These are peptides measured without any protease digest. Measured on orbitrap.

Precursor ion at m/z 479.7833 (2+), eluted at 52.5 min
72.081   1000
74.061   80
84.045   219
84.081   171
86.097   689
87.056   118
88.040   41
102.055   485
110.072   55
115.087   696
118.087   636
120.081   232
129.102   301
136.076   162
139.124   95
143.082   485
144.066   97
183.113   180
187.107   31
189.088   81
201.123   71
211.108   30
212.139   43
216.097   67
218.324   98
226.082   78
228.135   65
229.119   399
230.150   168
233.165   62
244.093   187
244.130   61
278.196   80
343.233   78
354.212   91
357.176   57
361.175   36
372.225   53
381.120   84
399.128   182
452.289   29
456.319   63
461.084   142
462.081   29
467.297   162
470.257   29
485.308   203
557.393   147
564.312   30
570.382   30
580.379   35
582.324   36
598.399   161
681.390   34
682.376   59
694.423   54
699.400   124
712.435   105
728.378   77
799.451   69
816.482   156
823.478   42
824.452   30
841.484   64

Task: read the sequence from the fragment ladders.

Precursor at m/z 479.7833 and 2+, hence neutral mass 957.552 Da.

From the C-terminus, the y series, with water plus one proton (19.018) as its origin:
y1 118.087: +99.069 = V
y3 361.175: +243.088 = maybe D + Q, or E + N, or G + W; order not shown
y? 816.482: +455.307 = an unassigned stretch
Subtracting the last y ion from MH+: 142.08 = tentatively A + A

From the N-terminus, the b series, with one proton (1.007) as its origin:
b2 143.082: +142.075 = tentatively A + A
b3 244.130: +101.048 = T
b4 372.225: +128.095 = K
b5 485.308: +113.083 = L/I
b6 598.399: +113.091 = L/I
b7 712.435: +114.036 = N
b8 841.484: +129.049 = E
How far from the last b ion to MH+ minus water? 99.06 = V

Together the steps give <gap 142.075>TKLLNEV, with each open stretch written as its mass. I and L are not distinguished.

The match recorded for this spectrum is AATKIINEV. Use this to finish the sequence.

142.075 Da is AA, whose residues add up to 142.074.
The whole peptide comes to 957.549 Da, against 957.552 measured.

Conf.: 99%
Fragment matches:
* 72.081 = Imm-V
* 74.061 = Imm-T
* 84.045 = Imm-E-H2O
* 84.081 = Imm-K-NH3
* 86.097 = Imm-L/I
* 87.056 = Imm-N
* 102.055 = Imm-E
* 115.087 = a2
* 118.087 = y1
* 143.082 = b2
* 212.139 = TK-H2O internal
* 216.097 = NE-CO internal
* 226.082 = NE-H2O internal
* 228.135 = IN internal
* 229.119 = y2-H2O
* 230.150 = TK internal
* 244.093 = NE internal
* 244.130 = b3
* 343.233 = TKI internal
* 354.212 = b4-H2O
* 357.176 = INE internal
* 361.175 = y3
* 372.225 = b4
* 456.319 = TKII internal
* 467.297 = b5-H2O
* 485.308 = b5
* 580.379 = b6-H2O
* 598.399 = b6
* 694.423 = b7-H2O
* 712.435 = b7
* 799.451 = y7-NH3
* 816.482 = y7
* 823.478 = b8-H2O
* 824.452 = b8-NH3
* 841.484 = b8